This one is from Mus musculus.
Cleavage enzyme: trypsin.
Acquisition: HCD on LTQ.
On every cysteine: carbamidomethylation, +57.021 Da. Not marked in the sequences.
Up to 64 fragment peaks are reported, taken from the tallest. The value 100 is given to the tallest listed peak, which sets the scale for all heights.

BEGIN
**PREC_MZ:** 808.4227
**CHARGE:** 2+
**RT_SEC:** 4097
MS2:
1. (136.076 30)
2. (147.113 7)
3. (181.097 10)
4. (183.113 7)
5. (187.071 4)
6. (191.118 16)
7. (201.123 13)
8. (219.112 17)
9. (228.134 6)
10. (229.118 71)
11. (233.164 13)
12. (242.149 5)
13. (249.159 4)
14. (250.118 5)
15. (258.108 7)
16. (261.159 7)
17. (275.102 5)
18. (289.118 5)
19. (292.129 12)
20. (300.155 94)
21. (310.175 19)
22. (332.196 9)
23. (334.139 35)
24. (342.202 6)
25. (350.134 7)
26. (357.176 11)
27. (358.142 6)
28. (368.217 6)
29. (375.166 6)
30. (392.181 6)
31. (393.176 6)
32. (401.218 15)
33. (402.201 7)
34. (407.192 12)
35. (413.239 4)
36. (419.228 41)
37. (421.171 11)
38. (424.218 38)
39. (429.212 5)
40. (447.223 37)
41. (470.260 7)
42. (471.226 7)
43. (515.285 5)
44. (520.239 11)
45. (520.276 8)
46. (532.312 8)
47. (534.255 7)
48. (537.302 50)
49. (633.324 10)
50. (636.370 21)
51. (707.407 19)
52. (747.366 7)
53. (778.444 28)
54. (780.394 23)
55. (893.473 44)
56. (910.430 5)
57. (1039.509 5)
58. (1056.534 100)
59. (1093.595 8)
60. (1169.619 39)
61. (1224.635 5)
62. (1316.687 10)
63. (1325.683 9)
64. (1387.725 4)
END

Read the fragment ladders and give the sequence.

The precursor ion at m/z 808.4227 carries charge 2+, so its neutral mass is 1614.831 Da.

Reading the y ions from the C-terminus, with water plus a proton (19.018) as the start:
y1 147.113: +128.095 = K
y2 310.175: +163.062 = Y
y3 424.218: +114.043 = N
y4 537.302: +113.084 = L/I
y5 636.370: +99.068 = V
y6 707.407: +71.037 = A
y7 778.444: +71.037 = A
y8 893.473: +115.029 = D
y9 1056.534: +163.061 = Y
y10 1169.619: +113.085 = L/I
y11 1316.687: +147.068 = F
y12 1387.725: +71.038 = A
Subtracting the last y ion from MH+: 228.11 = possibly D + L/I, or E + V, or M + P

Take a proton (1.007) as the start and read the b series from the N-terminus:
b2 229.118: +228.111 = possibly D + L/I, or E + V, or M + P
b3 300.155: +71.037 = A
b4 447.223: +147.068 = F

These singly charged ions give only part of the sequence: {228.111}AFLYDAAVLNYK. Any L could be I.

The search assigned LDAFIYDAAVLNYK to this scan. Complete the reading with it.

228.111 Da is LD, whose residues add up to 228.111.
The peptide's calculated mass is 1614.829 Da.

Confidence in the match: confident, 99%
Assignments:
147.11 → y1
310.18 → y2
424.22 → y3
537.30 → y4
636.37 → y5
707.41 → y6
778.44 → y7
893.47 → y8
1056.53 → y9
1169.62 → y10
1316.69 → y11
1387.73 → y12
229.12 → b2
300.16 → b3
447.22 → b4
407.19 → y3-NH3
520.28 → y4-NH3
1039.51 → y9-NH3
429.21 → b4-H2O
201.12 → a2
419.23 → a4
187.07 → internal DA
191.12 → internal AF-CO
219.11 → internal AF
228.13 → internal LN
233.16 → internal FI-CO
242.15 → internal AAV
258.11 → internal DAA
261.16 → internal FI
332.20 → internal AFI
334.14 → internal DAF
350.13 → internal YDA
357.18 → internal DAAV
392.18 → internal IYD
421.17 → internal YDAA
136.08 → imm(Y)
Further peaks fit a co-eluting peptide: YQTMSILPMELYK (2+), giving b2 292.13, b3 393.18, y6 780.39, y9 1093.60, y10 1224.64, y11 1325.68